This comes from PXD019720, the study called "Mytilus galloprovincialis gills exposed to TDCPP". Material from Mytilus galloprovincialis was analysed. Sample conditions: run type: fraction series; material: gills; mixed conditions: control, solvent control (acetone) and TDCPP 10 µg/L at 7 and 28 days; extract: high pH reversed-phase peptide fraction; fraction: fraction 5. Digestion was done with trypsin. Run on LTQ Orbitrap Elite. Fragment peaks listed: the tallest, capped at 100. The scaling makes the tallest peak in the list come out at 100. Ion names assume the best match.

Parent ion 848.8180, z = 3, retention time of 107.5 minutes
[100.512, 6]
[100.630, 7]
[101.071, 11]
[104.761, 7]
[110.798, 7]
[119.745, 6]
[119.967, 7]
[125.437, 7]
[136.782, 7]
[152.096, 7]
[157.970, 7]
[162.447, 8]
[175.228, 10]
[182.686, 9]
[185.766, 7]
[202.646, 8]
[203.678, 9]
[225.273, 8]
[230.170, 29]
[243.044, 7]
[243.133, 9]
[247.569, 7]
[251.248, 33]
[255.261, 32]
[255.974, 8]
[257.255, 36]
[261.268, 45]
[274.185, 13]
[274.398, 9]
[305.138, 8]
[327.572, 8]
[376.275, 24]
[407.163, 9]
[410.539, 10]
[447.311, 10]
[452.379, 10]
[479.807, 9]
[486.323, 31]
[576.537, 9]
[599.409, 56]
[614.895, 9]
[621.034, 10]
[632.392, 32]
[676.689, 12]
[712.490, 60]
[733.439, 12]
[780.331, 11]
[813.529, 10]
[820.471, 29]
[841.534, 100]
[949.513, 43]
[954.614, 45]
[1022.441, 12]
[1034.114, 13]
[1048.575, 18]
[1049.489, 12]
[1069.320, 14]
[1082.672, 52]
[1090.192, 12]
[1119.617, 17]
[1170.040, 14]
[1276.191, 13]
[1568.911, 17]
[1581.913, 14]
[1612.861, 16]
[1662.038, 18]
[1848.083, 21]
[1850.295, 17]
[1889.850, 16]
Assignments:
m/z 376.275: y1 +K(tmt)
m/z 447.311: y2 +A
m/z 632.392: y4 +GQ
m/z 733.439: y5 +T
m/z 820.471: y6 +S
m/z 949.513: y7 +E
m/z 1048.575: y8 +V
m/z 1119.617: y9 +A
m/z 486.323: b2 +K(tmt)Q
m/z 599.409: b3 +L
m/z 712.490: b4 +L
m/z 841.534: b5 +E
m/z 954.614: b6 +L
m/z 1082.672: b7 +Q
m/z 243.133: LE internal
m/z 101.071: imm(Q)
m/z 230.170: whole tag
First choice: K(tmt)QLLELQANSAAVESTGQAK(tmt)
Conf.: 0.99
Competing matches: none
Mass error: -0.1 ppm; Share of listed intensity explained: 48%; Backbone bonds with an ion: 14 of 19; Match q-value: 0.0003; Taxon: Mytilus galloprovincialis